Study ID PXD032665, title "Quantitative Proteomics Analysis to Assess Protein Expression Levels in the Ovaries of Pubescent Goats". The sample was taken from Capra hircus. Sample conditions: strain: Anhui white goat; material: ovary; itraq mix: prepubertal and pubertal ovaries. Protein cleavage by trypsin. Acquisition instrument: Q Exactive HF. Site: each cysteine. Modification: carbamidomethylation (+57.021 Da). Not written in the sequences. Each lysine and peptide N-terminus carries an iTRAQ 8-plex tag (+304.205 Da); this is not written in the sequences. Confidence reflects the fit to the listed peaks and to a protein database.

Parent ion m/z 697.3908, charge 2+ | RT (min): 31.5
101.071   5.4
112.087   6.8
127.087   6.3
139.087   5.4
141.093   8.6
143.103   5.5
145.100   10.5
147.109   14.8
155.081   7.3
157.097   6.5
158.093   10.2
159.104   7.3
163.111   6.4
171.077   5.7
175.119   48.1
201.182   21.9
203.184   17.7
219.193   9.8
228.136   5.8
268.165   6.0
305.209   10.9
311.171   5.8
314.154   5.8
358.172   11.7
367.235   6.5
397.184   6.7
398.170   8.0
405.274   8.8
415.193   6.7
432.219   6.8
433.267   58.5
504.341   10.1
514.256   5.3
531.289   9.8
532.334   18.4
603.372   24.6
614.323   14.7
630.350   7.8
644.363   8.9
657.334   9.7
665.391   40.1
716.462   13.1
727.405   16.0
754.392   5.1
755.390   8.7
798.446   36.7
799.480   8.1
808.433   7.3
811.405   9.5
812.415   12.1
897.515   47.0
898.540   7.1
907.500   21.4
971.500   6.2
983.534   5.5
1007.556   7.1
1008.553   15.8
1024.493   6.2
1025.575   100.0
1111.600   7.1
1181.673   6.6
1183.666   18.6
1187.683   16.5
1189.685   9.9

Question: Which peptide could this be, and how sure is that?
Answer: {"QVALM(ox)VQER": "secure, 99%"}

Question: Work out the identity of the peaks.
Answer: 101.071: Imm-Q, 112.087: Imm-R-NH3, 158.093: y1-NH3, 175.119: y1, 405.274: a1, 415.193: y3-NH3, 432.219: y3, 433.267: b1, 504.341: a2, 514.256: y4-NH3, 531.289: y4, 532.334: b2, 603.372: b3, 614.323: y5-CH4SO, 665.391: precursor-CH4SO++, 716.462: b4, 727.405: y6-CH4SO, 798.446: y7-CH4SO, 897.515: y8-CH4SO

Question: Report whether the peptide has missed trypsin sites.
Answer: No, none.

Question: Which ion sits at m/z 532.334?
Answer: The peak at m/z 532.334 is the ion b2, which here means the first 2 residues (QV), charge 1+.

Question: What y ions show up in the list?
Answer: y1, y3 and y4.

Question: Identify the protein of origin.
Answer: Alpha-aminoadipic semialdehyde dehydrogenase (ALDH7A1, A0A452DWP9), residues 281 to 289; the same sequence is also encoded elsewhere (other genes: 4).